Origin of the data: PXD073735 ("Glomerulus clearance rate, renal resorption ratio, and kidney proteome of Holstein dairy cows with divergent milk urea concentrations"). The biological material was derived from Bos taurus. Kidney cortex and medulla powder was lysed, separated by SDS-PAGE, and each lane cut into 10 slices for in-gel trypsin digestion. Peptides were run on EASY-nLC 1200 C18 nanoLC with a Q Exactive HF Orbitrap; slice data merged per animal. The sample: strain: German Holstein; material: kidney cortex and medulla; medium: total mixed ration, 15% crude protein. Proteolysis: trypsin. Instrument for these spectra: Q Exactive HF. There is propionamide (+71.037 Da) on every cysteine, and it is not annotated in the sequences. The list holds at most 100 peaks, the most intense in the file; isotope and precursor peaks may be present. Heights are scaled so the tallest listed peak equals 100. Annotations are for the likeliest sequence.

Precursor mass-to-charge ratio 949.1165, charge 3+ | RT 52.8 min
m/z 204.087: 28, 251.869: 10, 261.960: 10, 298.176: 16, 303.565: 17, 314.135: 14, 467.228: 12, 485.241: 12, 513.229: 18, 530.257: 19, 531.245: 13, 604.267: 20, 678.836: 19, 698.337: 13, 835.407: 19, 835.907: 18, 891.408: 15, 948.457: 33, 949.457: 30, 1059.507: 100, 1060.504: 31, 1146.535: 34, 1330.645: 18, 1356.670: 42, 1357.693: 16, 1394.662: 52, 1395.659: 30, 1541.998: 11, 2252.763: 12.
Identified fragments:
mz,ion
298.176,int PLS
314.135,int PSE
513.229,b6-H2O
530.257,y10++
531.245,b6
604.267,y5
678.836,y13++
835.407,y16++
835.907,y16++ M+1
891.408,y8
1059.507,y10
1060.504,y10 M+1
1146.535,y11
1356.670,y13
1394.662,y28++
Ranking: {"GSVDTAPSSSVSTPSEPLSPASSLGEERN": "fairly high, 90%"}
Calculated monoisotopic mass: 2844.3261 Da | Precursor mass error: +0.6 ppm | Matched intensity: 63% | Backbone bonds with an ion: 8 of 28 | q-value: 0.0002 | Protein: Glycogen [starch] synthase, muscle (GYS1, A7MB78) | Residues: 708-736